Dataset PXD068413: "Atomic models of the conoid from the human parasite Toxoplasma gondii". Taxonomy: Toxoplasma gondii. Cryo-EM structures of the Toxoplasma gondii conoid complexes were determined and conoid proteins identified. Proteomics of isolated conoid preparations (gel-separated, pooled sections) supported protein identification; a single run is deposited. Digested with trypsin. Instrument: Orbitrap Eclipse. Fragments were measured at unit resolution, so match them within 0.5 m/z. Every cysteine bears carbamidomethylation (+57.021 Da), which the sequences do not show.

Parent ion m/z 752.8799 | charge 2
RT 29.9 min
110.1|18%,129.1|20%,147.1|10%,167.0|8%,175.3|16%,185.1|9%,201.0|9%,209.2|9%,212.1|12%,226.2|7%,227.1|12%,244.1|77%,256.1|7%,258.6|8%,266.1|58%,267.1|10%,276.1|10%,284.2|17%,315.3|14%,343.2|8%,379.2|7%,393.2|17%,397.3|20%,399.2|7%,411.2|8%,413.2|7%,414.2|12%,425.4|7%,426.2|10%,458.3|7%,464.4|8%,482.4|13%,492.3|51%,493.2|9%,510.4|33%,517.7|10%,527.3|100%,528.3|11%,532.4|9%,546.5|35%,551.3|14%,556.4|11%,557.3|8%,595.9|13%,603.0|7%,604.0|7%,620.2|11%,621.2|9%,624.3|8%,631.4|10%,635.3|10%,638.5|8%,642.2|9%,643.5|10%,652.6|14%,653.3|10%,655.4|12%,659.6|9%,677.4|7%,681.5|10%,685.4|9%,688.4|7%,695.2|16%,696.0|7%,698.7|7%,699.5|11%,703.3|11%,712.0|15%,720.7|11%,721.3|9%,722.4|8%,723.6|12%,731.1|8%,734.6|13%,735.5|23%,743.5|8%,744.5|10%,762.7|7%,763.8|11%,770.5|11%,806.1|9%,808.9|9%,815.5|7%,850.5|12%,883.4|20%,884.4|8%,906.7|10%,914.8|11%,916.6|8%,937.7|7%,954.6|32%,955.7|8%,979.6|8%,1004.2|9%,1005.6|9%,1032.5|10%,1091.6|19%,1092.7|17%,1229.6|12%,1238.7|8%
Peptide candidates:
* DAGAVHALDTEHLR (confidence 99%)
Modifications: none
Chemical formula: C63H101N21O22
Calculated mass: 1503.7430 Da
Error: +1.5 ppm
Matched intensity: 28%
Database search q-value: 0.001
Taxon: Toxoplasma gondii
Precursor neutral mass: 1503.745 Da
Assigned peaks:
y1 +R 175.3
y3 +HL 425.4
y5 +TE 655.4
y6 +D 770.5
y7 +L 883.4
y8 +A 954.6
y9 +H 1091.6
y9++ 546.5
y10++ +V 595.9
y11++ +A 631.4
b3 +DAG 244.1
b4 +A 315.3
b5 +V 414.2
b6 +H 551.3
b8 +AL 735.5
b9 +D 850.5
y5-NH3 638.5
y8-NH3 937.7
b3-H2O 226.2
imm. H 110.1
y7 isotope 884.4
y8 isotope 955.7